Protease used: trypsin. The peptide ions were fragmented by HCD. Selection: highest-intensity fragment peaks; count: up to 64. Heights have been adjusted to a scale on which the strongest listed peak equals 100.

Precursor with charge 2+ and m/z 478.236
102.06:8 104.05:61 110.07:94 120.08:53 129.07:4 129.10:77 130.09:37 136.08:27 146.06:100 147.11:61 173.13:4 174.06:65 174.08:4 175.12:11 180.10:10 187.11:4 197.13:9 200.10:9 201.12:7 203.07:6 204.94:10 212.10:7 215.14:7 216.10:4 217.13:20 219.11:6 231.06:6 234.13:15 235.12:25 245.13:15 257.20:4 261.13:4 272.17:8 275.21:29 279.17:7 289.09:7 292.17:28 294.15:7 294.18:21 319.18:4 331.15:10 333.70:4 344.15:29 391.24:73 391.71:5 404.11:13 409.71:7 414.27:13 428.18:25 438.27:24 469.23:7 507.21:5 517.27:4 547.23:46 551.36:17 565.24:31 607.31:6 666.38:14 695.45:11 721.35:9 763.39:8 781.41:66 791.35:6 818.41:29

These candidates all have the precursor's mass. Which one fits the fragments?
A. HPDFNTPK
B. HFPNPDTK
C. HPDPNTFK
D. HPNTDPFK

D. b and y ions that find a matching peak: 5 for A, 3 for B, 6 for C and 9 for D.

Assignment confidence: firm, 99%
Ion assignments: 110.07 (Imm-H), 129.10 (y1-H2O), 391.24 (y3), 147.11 (y1), 120.08 (Imm-F), 547.23 (b5-H2O), 130.09 (y1-NH3), 565.24 (b5), 818.41 (y7), 428.18 (internal PNTD), 235.12 (b2), 294.18 (y2), 331.15 (b3-H2O), 721.35 (y6), 409.71 (y7^2), 469.23 (prec-H2O^2), 791.35 (b7-H2O), 607.31 (y5)